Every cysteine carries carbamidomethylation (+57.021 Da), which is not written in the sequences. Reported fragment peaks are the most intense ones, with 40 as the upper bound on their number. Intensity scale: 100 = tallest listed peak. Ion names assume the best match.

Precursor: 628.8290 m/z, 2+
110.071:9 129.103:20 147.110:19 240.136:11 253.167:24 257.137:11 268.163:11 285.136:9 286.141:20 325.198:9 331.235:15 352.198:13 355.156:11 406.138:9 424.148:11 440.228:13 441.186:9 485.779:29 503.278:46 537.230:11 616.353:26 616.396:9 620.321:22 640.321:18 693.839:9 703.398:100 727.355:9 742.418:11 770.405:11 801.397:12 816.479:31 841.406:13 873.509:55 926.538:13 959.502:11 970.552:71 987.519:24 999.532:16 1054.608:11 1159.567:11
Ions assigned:
| m/z | ion |
|---|---|
| 147.11 | y1 |
| 331.24 | y3 |
| 503.28 | y5 |
| 703.40 | y7 |
| 352.20 | y7 2+ |
| 816.48 | y8 |
| 873.51 | y9 |
| 970.55 | y10 |
| 485.78 | y10 2+ |
| 129.10 | y1-H2O |
| 424.15 | b5-NH3 |
| 537.23 | b6-NH3 |
| 620.32 | p-NH3 2+ |
| 268.16 | int PGI |
| 286.14 | int IGD |
Possible peptides: {"GDNPGISIGDIAK": 0.99}
Elemental formula: C53H89N15O20
Theoretical neutral mass: 1255.6408 Da
Species: Cyprinus carpio

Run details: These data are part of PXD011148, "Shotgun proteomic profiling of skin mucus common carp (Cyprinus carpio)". This sample is of Cyprinus carpio origin. Mucus solubilized in urea/thiourea/CHAPS lysis buffer, sonicated; 1D SDS-PAGE, silver staining, in-gel trypsin digestion; nano-LC on a 25 cm PepMap C18 column, TripleTOF 5600+ with IDA library runs and SWATH quantification. Protein digestion was performed with trypsin. The mass spectrometer was TripleTOF 5600.